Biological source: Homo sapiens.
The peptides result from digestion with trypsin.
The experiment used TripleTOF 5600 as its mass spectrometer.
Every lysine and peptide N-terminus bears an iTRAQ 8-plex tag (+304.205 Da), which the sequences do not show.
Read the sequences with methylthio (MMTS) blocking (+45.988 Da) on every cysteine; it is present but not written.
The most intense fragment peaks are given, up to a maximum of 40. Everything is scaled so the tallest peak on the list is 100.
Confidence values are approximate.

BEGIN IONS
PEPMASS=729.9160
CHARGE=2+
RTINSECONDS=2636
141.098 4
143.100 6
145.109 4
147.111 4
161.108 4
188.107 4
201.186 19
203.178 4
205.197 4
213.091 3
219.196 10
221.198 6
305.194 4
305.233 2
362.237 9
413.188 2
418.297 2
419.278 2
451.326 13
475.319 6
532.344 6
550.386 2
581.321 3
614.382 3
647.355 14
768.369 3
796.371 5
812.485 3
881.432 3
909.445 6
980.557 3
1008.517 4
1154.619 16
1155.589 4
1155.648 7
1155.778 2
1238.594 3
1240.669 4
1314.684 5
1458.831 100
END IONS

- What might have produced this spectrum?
  GLGDCLVK, probability 99%

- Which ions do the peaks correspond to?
  - 362.237: b1
- 451.326: y1
- 475.319: b2
- 532.344: b3
- 550.386: y2
- 647.355: b4
- 768.369: a5
- 796.371: b5
- 909.445: b6
- 1008.517: b7
- 1458.831: prec

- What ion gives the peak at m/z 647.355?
  The ion b4 gives the peak at m/z 647.355; it corresponds to the first 4 residues (GLGD), charge 1+.